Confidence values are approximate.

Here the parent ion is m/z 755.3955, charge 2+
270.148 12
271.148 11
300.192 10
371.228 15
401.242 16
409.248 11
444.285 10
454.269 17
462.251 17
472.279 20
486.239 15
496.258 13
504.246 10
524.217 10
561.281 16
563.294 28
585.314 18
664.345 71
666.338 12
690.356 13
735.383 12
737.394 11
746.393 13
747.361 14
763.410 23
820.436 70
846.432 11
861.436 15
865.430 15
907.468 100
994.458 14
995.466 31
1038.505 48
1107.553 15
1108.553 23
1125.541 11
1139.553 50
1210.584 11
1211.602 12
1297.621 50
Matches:
#1 LVSATMSGVTTC[+71.0371]LR [99%]
Mods: propionamide on C12; Formula: C62H112N18O21S2; Calculated monoisotopic mass: 1508.7691 Da; Precursor error: +4.9 ppm; Cleavages seen: 10 of 13; Precursor neutral mass: 1508.776 Da; Termini: one end was not made by the enzyme
What each peak is: 462.251 -> y3 | 563.294 -> y4 | 664.345 -> y5 | 763.410 -> y6 | 820.436 -> y7 | 907.468 -> y8 | 1038.505 -> y9 | 1139.553 -> y10 | 1210.584 -> y11 | 1297.621 -> y12 | 300.192 -> b3 | 371.228 -> b4 | 472.279 -> b5 | 690.356 -> b7 | 747.361 -> b8 | 846.432 -> b9 | 561.281 -> y10-H2O++ | 454.269 -> b5-H2O | 585.314 -> b6-H2O | 746.393 -> precursor-H2O++

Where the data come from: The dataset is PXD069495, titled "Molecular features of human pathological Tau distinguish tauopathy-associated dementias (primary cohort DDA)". The sample was prepared from Homo sapiens. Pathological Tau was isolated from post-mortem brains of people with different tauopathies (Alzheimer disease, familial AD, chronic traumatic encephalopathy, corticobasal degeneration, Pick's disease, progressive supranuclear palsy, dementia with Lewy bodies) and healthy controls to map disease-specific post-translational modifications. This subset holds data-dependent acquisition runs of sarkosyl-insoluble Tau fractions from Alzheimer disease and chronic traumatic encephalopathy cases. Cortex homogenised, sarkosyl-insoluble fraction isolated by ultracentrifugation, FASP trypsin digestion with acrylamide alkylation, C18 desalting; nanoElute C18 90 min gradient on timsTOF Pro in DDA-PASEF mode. Enzyme used for proteolysis: trypsin. Instrument: timsTOF Pro.